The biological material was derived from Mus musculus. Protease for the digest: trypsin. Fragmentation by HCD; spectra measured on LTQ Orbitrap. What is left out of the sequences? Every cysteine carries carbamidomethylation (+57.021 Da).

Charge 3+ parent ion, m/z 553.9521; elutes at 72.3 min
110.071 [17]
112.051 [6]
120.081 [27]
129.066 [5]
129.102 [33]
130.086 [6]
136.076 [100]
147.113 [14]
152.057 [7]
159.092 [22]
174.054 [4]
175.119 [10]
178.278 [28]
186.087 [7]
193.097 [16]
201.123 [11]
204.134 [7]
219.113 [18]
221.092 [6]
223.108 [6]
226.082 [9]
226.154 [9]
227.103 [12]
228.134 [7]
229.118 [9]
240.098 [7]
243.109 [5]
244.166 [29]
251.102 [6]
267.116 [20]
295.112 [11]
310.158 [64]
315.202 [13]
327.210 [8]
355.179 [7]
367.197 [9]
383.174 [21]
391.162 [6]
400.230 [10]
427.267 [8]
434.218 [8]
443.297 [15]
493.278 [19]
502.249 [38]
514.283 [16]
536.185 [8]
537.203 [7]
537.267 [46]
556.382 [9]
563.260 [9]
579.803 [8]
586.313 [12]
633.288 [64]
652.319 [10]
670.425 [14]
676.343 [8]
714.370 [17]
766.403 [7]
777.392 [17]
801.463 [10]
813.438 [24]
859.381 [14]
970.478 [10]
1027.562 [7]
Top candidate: FK[Biotin]MPEMNIKAPK
ID confidence: 85%
Competing matches: none
PTMs: biotinylation on K2
Formula: C75H122N18O18S3
Theoretical neutral mass: 1658.8347 Da
Error: -0.1 ppm
Matched intensity: 33%
Order not shown by the fragments: F1-K2, P4-E5
Matched peaks: 147.113 y1 | 244.166 y2 | 315.202 y3 | 443.297 y4 | 556.382 y5 | 670.425 y6 | 801.463 y7 | 1027.562 y9 | 514.283 y9^2 | 579.803 y10^2 | 502.249 b2 | 633.288 b3 | 859.381 b5 | 129.102 y1-H2O | 130.086 y1-NH3 | 226.154 y2-H2O | 427.267 internal-NIKA | 120.081 imm(F)